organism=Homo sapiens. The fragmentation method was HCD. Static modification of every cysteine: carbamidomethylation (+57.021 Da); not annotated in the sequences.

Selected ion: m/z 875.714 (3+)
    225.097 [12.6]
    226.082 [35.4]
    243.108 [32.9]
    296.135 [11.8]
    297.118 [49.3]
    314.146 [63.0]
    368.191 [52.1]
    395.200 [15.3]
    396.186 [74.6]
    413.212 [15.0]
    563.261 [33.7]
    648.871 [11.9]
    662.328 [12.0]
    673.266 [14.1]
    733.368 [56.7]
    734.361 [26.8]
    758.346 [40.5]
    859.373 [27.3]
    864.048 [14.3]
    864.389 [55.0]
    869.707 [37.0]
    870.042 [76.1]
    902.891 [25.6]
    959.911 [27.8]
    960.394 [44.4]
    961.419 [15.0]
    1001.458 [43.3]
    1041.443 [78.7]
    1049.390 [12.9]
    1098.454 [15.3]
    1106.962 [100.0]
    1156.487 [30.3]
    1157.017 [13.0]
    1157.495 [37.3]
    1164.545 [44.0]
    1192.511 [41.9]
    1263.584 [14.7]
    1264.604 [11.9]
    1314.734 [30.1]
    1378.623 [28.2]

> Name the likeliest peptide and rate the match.
QNAVMYNSSDHDVYHMAVEMQR
Probability correct: 99%

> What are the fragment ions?
225.10 (b(2)-18), 226.08 (b(2)-17), 243.11 (b(2)), 296.14 (b(3)-18), 297.12 (b(3)-17), 314.15 (b(3)), 395.20 (b(4)-18), 396.19 (b(4)-17), 413.21 (b(4)), 563.26 (y(4)), 662.33 (y(5)), 673.27 (b(12)-17^2), 733.37 (y(6)), 758.35 (y(12)^2), 859.37 (y(14)^2), 869.71 (precursor-18^3), 870.04 (precursor-17^3), 902.89 (y(15)^2), 959.91 (y(16)^2), 1001.46 (y(8)), 1041.44 (y(17)^2), 1098.45 (y(18)-17^2), 1106.96 (y(18)^2), 1156.49 (y(19)^2), 1263.58 (y(10)), 1378.62 (y(11))

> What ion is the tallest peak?
You are looking at y(18)^2 at m/z 1106.962, which corresponds to the last 18 residues (MYNSSDHDVYHMAVEMQR), charge 2+.

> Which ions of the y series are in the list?
y4, y5, y6, y8, y10, y11, y12, y14, y15, y16, y17, y18 and y19.

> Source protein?
Bromodomain-containing protein 8 (BRD8, Q9H0E9), residues 781 to 802.

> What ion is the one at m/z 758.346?
m/z 758.346 is assigned as y(12)^2, that is, the last 12 residues (HDVYHMAVEMQR), charge 2+.